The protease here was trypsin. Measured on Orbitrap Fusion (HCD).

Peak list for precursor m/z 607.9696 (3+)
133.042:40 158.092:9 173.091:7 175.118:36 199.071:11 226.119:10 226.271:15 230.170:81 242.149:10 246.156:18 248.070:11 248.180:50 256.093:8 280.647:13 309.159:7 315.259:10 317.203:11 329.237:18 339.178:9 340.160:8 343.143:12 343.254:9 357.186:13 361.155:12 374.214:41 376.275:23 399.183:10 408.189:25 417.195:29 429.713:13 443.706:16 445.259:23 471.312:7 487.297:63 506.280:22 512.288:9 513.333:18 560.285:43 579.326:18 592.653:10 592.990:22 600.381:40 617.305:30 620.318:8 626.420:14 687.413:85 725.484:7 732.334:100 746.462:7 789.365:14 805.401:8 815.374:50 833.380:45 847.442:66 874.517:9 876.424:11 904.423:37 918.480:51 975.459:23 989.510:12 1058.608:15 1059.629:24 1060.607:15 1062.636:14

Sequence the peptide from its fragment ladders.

The 3+ precursor ion, m/z 607.9696, has neutral mass 1820.887 Da.

In the y series, reading runs from the C-terminus and begins at water plus a proton (19.018):
y1 175.118: +156.100 = R
y2 246.156: +71.038 = A
y3 374.214: +128.058 = Q
y4 487.297: +113.083 = L/I
y5 600.381: +113.084 = L/I
y6 687.413: +87.032 = S
y7 847.442: +160.029 = C(+57.02)
y8 918.480: +71.038 = A
y9 989.510: +71.030 = A
Between the last y ion and the whole peptide (MH+): 832.38 = a gap, left open

b ladder as read from the N-terminus, with a proton (1.007) as the base:
b1 317.203: +316.196 = S with the terminal +229.16
b2 445.259: +128.056 = Q
b3 560.285: +115.026 = D
b4 617.305: +57.020 = G
b5 732.334: +115.029 = D
b6 833.380: +101.046 = T
b7 904.423: +71.043 = A
b8 975.459: +71.036 = A

The peptide that matches is [+229.1629]-SQDGDTAAC[+57.0215]SLIQAR, with a calculated mass of 1820.889 Da. Telling L from I takes more than these masses.

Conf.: 0.99
Annotation: 133.042 is imm C(cam) | 158.092 is y1-NH3 | 173.091 is TA internal | 175.118 is y1 | 230.170 is cleaved tag | 242.149 is IQ internal | 246.156 is y2 | 248.070 is C[+57.0215]S internal | 317.203 is b1 | 343.143 is C[+57.0215]SL-H2O internal | 357.186 is y3-NH3 | 361.155 is C[+57.0215]SL internal | 374.214 is y3 | 445.259 is b2 | 487.297 is y4 | 560.285 is b3 | 600.381 is y5 | 617.305 is b4 | 687.413 is y6 | 732.334 is b5 | 815.374 is b6-H2O | 833.380 is b6 | 847.442 is y7 | 876.424 is a7 | 904.423 is b7 | 918.480 is y8 | 975.459 is b8 | 989.510 is y9